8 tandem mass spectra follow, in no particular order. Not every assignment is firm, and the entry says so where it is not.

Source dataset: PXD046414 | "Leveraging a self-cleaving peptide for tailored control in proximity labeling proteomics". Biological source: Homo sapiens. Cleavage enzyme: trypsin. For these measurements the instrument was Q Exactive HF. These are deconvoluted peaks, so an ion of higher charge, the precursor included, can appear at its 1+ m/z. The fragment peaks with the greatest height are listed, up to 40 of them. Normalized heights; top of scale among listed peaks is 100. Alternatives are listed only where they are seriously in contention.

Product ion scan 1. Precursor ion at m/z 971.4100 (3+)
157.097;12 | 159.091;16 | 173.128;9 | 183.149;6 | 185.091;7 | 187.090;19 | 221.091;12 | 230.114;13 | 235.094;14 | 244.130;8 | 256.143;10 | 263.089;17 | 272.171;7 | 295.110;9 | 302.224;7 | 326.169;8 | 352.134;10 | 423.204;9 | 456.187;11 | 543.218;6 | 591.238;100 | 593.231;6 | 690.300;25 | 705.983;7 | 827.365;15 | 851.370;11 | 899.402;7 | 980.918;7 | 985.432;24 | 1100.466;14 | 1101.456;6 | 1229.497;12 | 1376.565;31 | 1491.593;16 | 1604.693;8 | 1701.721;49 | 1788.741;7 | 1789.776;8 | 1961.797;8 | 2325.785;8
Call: MMYGVSPWGDSPIDFEDSAHVPC[+119.0041]PR - tentative, 40% / other - tentative, 60%
Peak annotations:
157.097;12 int(GV) | 159.091;16 imm. W | 173.128;9 ? | 183.149;6 ? | 185.091;7 int(SP) | 187.090;19 ? | 221.091;12 int(YG) | 230.114;13 ? | 235.094;14 a2 | 244.130;8 int(GVS) | 256.143;10 ? | 263.089;17 b2 | 272.171;7 y2 | 295.110;9 int(MY) | 302.224;7 ? | 326.169;8 int(PID) | 352.134;10 int(MYG) | 423.204;9 ? | 456.187;11 int(PWGD) | 543.218;6 int(PWGDS) | 591.238;100 y4 | 593.231;6 ? | 690.300;25 y5 | 705.983;7 ? | 827.365;15 y6 | 851.370;11 y14++ | 899.402;7 ? | 980.918;7 y17++ | 985.432;24 y8 | 1100.466;14 y9 | 1101.456;6 ? | 1229.497;12 y10 | 1376.565;31 y11 | 1491.593;16 y12 | 1604.693;8 y13 | 1701.721;49 y14 | 1788.741;7 y15 | 1789.776;8 ? | 1961.797;8 ? | 2325.785;8 ?

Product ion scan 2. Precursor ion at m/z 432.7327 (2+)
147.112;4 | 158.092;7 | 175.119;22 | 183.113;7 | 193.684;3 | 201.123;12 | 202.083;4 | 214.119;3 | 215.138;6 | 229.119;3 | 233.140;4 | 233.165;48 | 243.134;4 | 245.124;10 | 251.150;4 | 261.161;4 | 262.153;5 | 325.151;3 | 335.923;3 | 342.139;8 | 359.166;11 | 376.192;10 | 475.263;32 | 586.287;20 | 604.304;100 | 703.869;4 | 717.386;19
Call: FIEVNSR - firm, 99%
Peak annotations:
147.112;4 ? | 158.092;7 y1-NH3 | 175.119;22 y1 | 183.113;7 ? | 193.684;3 ? | 201.123;12 int(EV-CO) | 202.083;4 int(NS) | 214.119;3 int(VN) | 215.138;6 int(IE-CO) | 229.119;3 int(EV) | 233.140;4 ? | 233.165;48 a2 | 243.134;4 int(IE) | 245.124;10 y2-NH3 | 251.150;4 ? | 261.161;4 b2 | 262.153;5 y2 | 325.151;3 ? | 335.923;3 ? | 342.139;8 ? | 359.166;11 y3-NH3 | 376.192;10 y3 | 475.263;32 y4 | 586.287;20 b5-NH3 | 604.304;100 y5 | 703.869;4 ? | 717.386;19 y6

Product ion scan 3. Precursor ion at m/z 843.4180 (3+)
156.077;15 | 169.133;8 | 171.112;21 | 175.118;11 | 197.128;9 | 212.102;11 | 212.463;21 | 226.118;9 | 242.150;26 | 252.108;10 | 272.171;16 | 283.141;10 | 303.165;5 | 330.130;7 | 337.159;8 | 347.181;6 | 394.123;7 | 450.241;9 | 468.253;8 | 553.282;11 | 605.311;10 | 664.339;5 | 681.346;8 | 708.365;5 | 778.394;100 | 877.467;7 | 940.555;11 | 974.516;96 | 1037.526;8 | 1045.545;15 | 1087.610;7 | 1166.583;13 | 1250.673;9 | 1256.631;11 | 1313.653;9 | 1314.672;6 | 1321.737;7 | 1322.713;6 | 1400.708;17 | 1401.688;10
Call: IGAFYDDVFVSGPNAPVPQSGHPR via the M+1 peak - firm, 99%
Peak annotations:
156.077;15 ? | 169.133;8 int(PV-CO) | 171.112;21 b2 | 175.118;11 y1 | 197.128;9 int(PV) | 212.102;11 int(PN) | 212.463;21 ? | 226.118;9 int(PQ) | 242.150;26 b3 | 252.108;10 ? | 272.171;16 y2 | 283.141;10 int(PNA) | 303.165;5 ? | 330.130;7 int(DDV) | 337.159;8 ? | 347.181;6 ? | 394.123;7 int(YDD) | 450.241;9 ? | 468.253;8 ? | 553.282;11 y5 | 605.311;10 ? | 664.339;5 ? | 681.346;8 y6 | 708.365;5 ? | 778.394;100 y7 | 877.467;7 y8 | 940.555;11 ? | 974.516;96 y9 | 1037.526;8 ? | 1045.545;15 y10 | 1087.610;7 ? | 1166.583;13 ? | 1250.673;9 ? | 1256.631;11 y12 | 1313.653;9 y13 | 1314.672;6 ? | 1321.737;7 ? | 1322.713;6 ? | 1400.708;17 y14 | 1401.688;10 ?

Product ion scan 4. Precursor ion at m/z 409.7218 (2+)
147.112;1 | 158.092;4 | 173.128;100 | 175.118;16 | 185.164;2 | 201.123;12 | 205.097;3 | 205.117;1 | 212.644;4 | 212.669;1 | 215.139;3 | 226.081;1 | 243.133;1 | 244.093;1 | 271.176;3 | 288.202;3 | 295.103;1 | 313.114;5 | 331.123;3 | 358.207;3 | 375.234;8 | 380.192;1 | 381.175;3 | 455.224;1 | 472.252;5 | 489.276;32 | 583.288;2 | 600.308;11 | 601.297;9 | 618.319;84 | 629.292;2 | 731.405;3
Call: SLENSLR - firm, 99%
Peak annotations:
147.112;1 ? | 158.092;4 y1-NH3 | 173.128;100 a2 | 175.118;16 y1 | 185.164;2 ? | 201.123;12 b2 | 205.097;3 ? | 205.117;1 ? | 212.644;4 ? | 212.669;1 ? | 215.139;3 int(LE-CO) | 226.081;1 int(EN-H2O) | 243.133;1 int(LE) | 244.093;1 int(EN) | 271.176;3 y2-NH3 | 288.202;3 y2 | 295.103;1 ? | 313.114;5 int(ENS-H2O) | 331.123;3 int(ENS) | 358.207;3 y3-NH3 | 375.234;8 y3 | 380.192;1 ? | 381.175;3 ? | 455.224;1 ? | 472.252;5 y4-NH3 | 489.276;32 y4 | 583.288;2 ? | 600.308;11 y5-H2O | 601.297;9 y5-NH3 | 618.319;84 y5 | 629.292;2 ? | 731.405;3 y6

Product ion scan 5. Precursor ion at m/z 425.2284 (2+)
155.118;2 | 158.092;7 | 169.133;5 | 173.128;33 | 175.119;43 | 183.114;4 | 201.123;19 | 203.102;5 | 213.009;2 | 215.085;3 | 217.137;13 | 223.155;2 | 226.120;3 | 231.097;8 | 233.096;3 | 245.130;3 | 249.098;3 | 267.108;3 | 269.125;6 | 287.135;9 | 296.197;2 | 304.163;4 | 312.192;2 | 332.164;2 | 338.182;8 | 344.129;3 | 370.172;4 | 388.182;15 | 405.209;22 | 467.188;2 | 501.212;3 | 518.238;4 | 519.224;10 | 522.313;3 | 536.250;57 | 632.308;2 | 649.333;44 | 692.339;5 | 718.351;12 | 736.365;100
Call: ISIMTER - firm, 99%
Peak annotations:
155.118;2 ? | 158.092;7 y1-NH3 | 169.133;5 ? | 173.128;33 a2 | 175.119;43 y1 | 183.114;4 b2-H2O | 201.123;19 b2 | 203.102;5 int(TE-CO) | 213.009;2 ? | 215.085;3 int(MT-H2O) | 217.137;13 int(IM-CO) | 223.155;2 ? | 226.120;3 ? | 231.097;8 int(TE) | 233.096;3 int(MT) | 245.130;3 int(IM) | 249.098;3 ? | 267.108;3 ? | 269.125;6 ? | 287.135;9 y2-NH3 | 296.197;2 b3-H2O | 304.163;4 y2 | 312.192;2 ? | 332.164;2 int(SIM) | 338.182;8 ? | 344.129;3 ? | 370.172;4 ? | 388.182;15 y3-NH3 | 405.209;22 y3 | 467.188;2 ? | 501.212;3 ? | 518.238;4 y4-H2O | 519.224;10 y4-NH3 | 522.313;3 ? | 536.250;57 y4 | 632.308;2 y5-NH3 | 649.333;44 y5 | 692.339;5 ? | 718.351;12 y6-H2O | 736.365;100 y6

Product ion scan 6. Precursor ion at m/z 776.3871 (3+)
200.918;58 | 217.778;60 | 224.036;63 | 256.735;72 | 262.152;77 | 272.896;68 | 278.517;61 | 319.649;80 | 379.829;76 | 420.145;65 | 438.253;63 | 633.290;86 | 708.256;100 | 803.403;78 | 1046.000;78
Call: RPSPQPSPRDQQSSSSERGSR via the M+1 peak - speculative, 25% / other - fair, 75%
Peak annotations:
200.918;58 ? | 217.778;60 ? | 224.036;63 ? | 256.735;72 ? | 262.152;77 y2 | 272.896;68 ? | 278.517;61 ? | 319.649;80 ? | 379.829;76 ? | 420.145;65 ? | 438.253;63 b4 | 633.290;86 ? | 708.256;100 ? | 803.403;78 ? | 1046.000;78 ?

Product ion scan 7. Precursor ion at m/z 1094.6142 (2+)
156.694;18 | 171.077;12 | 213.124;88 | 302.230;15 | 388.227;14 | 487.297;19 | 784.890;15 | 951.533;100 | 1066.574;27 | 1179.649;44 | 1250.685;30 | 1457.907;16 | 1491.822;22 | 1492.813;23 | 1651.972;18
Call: DSLGPLLLQALDGFLFVVNR via the M+1 peak - good, 90%
Peak annotations:
156.694;18 ? | 171.077;12 ? | 213.124;88 ? | 302.230;15 ? | 388.227;14 y3 | 487.297;19 y4 | 784.890;15 ? | 951.533;100 y8 | 1066.574;27 y9 | 1179.649;44 y10 | 1250.685;30 y11 | 1457.907;16 ? | 1491.822;22 y13 | 1492.813;23 y13 isotope | 1651.972;18 ?

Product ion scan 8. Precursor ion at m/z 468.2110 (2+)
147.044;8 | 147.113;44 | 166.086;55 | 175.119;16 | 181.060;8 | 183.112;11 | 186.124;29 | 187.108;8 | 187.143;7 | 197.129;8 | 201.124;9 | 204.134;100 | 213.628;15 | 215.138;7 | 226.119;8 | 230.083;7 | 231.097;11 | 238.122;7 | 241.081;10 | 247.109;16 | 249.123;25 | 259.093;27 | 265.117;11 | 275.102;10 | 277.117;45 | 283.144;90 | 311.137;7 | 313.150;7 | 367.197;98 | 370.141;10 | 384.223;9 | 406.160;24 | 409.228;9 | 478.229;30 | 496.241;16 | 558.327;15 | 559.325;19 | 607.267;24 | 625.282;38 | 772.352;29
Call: YFEEYGK - firm, 99%
Peak annotations:
147.044;8 ? | 147.113;44 y1 | 166.086;55 ? | 175.119;16 ? | 181.060;8 ? | 183.112;11 ? | 186.124;29 y2-H2O | 187.108;8 y2-NH3 | 187.143;7 ? | 197.129;8 ? | 201.124;9 ? | 204.134;100 y2 | 213.628;15 ? | 215.138;7 ? | 226.119;8 ? | 230.083;7 ? | 231.097;11 int(EE-CO) | 238.122;7 ? | 241.081;10 int(EE-H2O) | 247.109;16 ? | 249.123;25 int(FE-CO) | 259.093;27 int(EE) | 265.117;11 ? | 275.102;10 ? | 277.117;45 int(FE) | 283.144;90 a2 | 311.137;7 b2 | 313.150;7 ? | 367.197;98 y3 | 370.141;10 ? | 384.223;9 ? | 406.160;24 int(FEE) | 409.228;9 ? | 478.229;30 y4-H2O | 496.241;16 y4 | 558.327;15 ? | 559.325;19 ? | 607.267;24 y5-H2O | 625.282;38 y5 | 772.352;29 y6